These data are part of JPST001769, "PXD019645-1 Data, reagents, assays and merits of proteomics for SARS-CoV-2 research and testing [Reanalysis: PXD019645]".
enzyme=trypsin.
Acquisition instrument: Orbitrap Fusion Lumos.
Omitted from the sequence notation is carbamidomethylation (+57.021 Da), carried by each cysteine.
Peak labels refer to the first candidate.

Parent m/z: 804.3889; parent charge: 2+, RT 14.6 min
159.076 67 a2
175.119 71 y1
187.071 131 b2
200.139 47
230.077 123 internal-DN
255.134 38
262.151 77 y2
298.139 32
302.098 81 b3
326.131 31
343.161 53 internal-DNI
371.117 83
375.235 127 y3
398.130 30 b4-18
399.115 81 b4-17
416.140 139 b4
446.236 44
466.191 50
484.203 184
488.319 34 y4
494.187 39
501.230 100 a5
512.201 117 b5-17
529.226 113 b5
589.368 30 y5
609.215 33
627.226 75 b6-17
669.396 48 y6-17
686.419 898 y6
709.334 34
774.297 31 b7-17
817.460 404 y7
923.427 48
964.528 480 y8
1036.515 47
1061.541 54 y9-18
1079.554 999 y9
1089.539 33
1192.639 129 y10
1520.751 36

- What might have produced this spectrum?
  GEDNIDFMPTILSR (almost certain)

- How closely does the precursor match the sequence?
  Error -1.8 ppm vs. calculated m/z 804.3903.